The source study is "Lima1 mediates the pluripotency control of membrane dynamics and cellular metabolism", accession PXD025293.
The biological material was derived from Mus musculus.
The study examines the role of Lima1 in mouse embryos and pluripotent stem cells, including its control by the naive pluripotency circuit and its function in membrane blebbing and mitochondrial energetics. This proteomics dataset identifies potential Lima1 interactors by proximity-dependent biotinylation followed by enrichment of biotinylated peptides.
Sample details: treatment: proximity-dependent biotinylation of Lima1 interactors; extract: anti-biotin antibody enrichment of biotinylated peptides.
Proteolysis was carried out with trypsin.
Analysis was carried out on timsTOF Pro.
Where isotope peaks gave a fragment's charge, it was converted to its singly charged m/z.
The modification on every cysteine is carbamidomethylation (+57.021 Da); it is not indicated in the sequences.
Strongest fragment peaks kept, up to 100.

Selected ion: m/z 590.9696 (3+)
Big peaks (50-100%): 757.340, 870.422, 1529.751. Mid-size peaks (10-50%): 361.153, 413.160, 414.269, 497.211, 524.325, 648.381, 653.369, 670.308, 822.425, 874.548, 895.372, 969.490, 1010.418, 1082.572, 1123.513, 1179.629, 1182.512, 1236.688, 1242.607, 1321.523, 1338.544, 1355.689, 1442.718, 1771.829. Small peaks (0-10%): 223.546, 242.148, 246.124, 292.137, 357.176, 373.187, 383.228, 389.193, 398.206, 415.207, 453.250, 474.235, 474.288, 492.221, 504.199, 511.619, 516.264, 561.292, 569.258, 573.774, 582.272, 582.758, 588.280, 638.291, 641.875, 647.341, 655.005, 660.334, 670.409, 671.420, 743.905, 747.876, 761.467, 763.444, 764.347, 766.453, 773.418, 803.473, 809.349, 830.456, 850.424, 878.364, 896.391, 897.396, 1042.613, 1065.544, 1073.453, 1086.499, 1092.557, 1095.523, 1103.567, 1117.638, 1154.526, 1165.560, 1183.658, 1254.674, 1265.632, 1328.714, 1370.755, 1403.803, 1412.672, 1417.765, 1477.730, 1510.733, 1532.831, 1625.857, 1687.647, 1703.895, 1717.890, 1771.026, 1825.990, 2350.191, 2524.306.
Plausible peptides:
* AGLSSLCLVLSTRPHC - 0.99
Mods: only the fixed ones; Molecular formula: C74H127N23O23S2; Calculated monoisotopic mass: 1769.8917 Da; Mass error: -2.6 ppm; Intensity explained: 43%; Backbone bonds with an ion: 12 of 15; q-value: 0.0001; Protein match: Putative hydrolase DDAH2 (Ddah2, Q99LD8); Observed mass: 1769.887 Da; Cleavage: one end was not made by the enzyme; Residues whose order the peaks leave open: G2-L3, P14-C16
Fragment ions:
413.160  y3
569.258  y4
670.308  y5
757.340  y6
870.422  y7
969.490  y8
1082.572  y9
1242.607  y10
1355.689  y11
1442.718  y12
1529.751  y13
850.424  y15^2+
242.148  b3
1065.544  y9-NH3
398.206  b5-H2O
361.153  int(SLC)
373.187  int(CLV)
474.235  int(SLCL)